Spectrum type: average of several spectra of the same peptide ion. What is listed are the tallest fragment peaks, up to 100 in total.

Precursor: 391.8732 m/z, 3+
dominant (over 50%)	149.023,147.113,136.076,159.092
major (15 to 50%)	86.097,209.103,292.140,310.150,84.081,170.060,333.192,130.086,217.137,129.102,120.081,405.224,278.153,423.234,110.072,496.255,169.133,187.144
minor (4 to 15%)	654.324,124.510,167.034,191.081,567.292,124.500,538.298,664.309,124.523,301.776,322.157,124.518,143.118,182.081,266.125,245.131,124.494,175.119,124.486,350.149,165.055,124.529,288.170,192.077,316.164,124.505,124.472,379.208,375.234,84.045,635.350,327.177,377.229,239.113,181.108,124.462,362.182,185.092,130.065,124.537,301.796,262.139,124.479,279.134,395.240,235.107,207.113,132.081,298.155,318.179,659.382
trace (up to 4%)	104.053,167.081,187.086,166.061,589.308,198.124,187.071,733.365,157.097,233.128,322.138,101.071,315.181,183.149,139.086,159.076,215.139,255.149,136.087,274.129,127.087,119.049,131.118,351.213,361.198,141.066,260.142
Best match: AHTIPSAYWK
Confidence: 99%
Monoisotopic mass: 1172.5978 Da; Intensity explained: 55%; Bond coverage: 8 of 9; Order taken from the database: A1-H2
Labelled peaks:
84.08  immonium K-NH3
86.10  immonium L/I
110.07  immonium H
129.10  y1-H2O
130.09  y1-NH3
136.08  immonium Y
141.07  SA-H2O internal
147.11  y1
157.10  PS-CO internal
159.08  SA internal
159.09  immonium W
167.08  PS-H2O internal
181.11  a2
185.09  PS internal
187.14  TI-CO internal
207.11  AY-CO internal
209.10  b2
215.14  TI internal
235.11  AY internal
239.11  HT internal
292.14  b3-H2O
310.15  b3
315.18  y2-H2O
316.16  y2-NH3
322.14  SAY internal
322.16  YW-CO internal
333.19  y2
350.15  YW internal
395.24  a4
405.22  b4-H2O
423.23  b4
496.26  y3
567.29  y4
589.31  b6-H2O
654.32  y5
733.37  y6-H2O

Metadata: Biological source: Escherichia coli. Method used for fragmentation: HCD.